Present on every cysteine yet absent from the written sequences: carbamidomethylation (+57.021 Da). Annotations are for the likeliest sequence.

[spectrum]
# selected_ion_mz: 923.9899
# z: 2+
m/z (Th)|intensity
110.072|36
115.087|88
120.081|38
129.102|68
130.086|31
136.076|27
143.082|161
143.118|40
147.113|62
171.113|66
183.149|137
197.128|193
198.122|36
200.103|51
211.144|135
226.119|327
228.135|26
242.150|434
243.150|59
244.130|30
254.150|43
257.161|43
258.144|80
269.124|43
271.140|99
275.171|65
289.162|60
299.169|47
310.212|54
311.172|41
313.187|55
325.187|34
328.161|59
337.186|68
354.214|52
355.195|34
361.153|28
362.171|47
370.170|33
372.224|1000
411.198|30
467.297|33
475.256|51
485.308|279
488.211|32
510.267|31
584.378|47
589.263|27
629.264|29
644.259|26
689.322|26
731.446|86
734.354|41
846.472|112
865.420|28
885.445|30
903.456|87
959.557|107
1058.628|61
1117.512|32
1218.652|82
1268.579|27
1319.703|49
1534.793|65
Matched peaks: a2 (115.087); immonium F (120.081); y1-H2O (129.102); y1-NH3 (130.086); b2 (143.082); int AV-CO (143.118); y1 (147.113); int AV (171.113); int LP-CO (183.149); int PQ-CO (198.122); int LP (211.144); int PQ (226.119); int VAG (228.135); b3 (242.150); y2-H2O (257.161); y2-NH3 (258.144); y2 (275.171); int AVAG (299.169); int VLP (310.212); b4 (313.187); y3-H2O (354.214); y3-NH3 (355.195); int TCV (361.153); int DFV (362.171); y3 (372.224); y4-H2O (467.297); int VIDF (475.256); y4 (485.308); b7-H2O (510.267); y5 (584.378); y6 (731.446); y7 (846.472); y8 (959.557); y9 (1058.628); y10 (1218.652); y11 (1319.703); y14 (1534.793)
Putative peptide: AAVAGGTTCVIDFVLPQK, probability 99%
Monoisotopic mass: 1845.9659 Da
Precursor error: -0.3 ppm

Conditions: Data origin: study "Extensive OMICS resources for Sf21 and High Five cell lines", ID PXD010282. Organisms in this study: Spodoptera frugiperda and Trichoplusia ni. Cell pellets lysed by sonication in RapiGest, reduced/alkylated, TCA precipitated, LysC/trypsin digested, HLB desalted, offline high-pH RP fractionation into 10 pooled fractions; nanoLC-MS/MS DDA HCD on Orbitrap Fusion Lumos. Experimental condition: strain: Sf21; material: cells; extract: tryptic peptides, high pH reversed-phase prefractionated; method: MaxQuant Andromeda peak list, HCD FTMS. Digestion enzyme: trypsin. Charge deconvolution was applied to those fragments whose charge was readable.